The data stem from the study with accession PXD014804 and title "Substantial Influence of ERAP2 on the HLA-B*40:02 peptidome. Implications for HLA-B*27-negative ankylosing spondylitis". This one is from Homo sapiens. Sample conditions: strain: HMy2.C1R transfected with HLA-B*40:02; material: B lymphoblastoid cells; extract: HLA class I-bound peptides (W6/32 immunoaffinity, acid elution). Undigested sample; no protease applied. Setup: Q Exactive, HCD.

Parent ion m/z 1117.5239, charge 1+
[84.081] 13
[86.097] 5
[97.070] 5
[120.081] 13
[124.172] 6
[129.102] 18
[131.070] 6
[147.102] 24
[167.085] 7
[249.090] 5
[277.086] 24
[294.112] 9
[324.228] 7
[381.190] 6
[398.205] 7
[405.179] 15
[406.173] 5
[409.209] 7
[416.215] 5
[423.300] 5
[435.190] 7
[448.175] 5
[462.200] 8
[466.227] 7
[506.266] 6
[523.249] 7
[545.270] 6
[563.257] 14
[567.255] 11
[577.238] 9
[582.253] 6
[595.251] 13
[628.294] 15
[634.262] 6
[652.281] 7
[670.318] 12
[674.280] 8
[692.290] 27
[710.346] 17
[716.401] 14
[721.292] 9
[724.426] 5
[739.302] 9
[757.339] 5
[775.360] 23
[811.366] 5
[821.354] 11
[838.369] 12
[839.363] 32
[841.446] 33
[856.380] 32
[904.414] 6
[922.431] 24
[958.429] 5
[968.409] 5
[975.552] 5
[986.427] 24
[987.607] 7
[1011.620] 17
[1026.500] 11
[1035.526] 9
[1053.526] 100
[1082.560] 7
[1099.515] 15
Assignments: 841.446 y7, 277.086 b2, 405.179 b3, 462.200 b4, 563.257 b5, 692.290 b6, 839.363 b7, 986.427 b8, 398.205 b4-CH4SO, 628.294 b6-CH4SO, 674.280 b6-H2O, 775.360 b7-CH4SO, 821.354 b7-H2O, 922.431 b8-CH4SO, 968.409 b8-H2O, 249.090 a2, 811.366 a7, 958.429 a8, 1053.526 prec-CH4SO, 1099.515 prec-H2O, 416.215 internal EKGT, 435.190 internal GTEF, 84.081 imm. K-NH3, 86.097 imm. L/I, 120.081 imm. F
Best hit: M[Oxidation]EKGTEFFL
Match confidence: 0.99
Mods: oxidation on M1
Elemental formula: C51H76N10O16S
Theoretical neutral mass: 1116.5161 Da
Precursor error: +0.4 ppm
Explained intensity: 55%
Backbone bonds with an ion: 7 of 8
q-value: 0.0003
Protein's organism: Homo sapiens